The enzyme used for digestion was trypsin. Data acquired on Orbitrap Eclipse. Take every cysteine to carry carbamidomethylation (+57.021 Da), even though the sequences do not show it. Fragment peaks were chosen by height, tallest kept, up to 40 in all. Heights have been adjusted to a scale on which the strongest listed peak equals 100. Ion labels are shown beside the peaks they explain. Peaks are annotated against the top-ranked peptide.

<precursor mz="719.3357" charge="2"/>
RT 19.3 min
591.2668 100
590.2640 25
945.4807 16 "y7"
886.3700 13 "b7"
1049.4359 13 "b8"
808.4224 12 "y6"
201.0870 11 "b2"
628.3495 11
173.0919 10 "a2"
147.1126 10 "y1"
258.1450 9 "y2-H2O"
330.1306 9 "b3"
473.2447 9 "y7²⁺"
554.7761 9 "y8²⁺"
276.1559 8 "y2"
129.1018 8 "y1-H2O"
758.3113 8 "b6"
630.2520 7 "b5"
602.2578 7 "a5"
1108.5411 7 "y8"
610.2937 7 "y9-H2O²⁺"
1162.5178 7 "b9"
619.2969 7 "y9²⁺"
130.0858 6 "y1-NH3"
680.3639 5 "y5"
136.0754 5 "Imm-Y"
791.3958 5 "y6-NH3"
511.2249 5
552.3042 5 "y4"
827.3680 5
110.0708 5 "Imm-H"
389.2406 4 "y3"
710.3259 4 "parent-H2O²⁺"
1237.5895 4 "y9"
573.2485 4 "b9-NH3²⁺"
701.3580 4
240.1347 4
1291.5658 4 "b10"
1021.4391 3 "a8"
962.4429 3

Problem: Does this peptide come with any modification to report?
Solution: Negative.

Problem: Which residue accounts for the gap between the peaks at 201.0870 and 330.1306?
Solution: The two peaks differ by 129.0436; this matches glutamate (E), residue mass 129.0426.

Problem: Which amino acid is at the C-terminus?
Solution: Lysine (K)

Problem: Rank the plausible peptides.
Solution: AEEYHQQYLEK - firm, 99%